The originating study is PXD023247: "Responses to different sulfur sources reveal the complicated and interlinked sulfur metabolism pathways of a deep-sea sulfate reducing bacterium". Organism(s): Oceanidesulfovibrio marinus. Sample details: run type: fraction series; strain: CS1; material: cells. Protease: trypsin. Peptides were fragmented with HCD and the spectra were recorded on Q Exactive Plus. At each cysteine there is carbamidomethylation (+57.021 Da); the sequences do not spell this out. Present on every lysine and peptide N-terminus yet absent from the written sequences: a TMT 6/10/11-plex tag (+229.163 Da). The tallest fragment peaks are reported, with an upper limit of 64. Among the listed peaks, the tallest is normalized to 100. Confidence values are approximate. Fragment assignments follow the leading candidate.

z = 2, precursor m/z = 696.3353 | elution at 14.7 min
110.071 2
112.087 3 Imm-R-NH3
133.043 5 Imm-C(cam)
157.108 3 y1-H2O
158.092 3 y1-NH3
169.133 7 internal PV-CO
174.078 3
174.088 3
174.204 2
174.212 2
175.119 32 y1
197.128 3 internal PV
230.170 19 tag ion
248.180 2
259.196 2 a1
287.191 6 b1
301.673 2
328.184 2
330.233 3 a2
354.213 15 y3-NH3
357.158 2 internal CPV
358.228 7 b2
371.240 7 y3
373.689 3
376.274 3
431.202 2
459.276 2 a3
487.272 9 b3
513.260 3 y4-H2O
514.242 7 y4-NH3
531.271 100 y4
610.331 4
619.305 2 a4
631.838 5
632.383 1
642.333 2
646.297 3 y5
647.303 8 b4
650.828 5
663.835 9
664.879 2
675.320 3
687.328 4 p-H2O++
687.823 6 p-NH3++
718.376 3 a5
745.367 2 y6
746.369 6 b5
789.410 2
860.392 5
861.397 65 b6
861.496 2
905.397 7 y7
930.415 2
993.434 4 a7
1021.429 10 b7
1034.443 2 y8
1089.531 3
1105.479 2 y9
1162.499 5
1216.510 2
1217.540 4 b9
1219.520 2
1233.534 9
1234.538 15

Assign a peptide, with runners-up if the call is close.
GAECVDCPVR (confidence 99%)

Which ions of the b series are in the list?
b1, b2, b3, b4, b5, b6, b7 and b9.

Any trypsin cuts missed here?
It has none.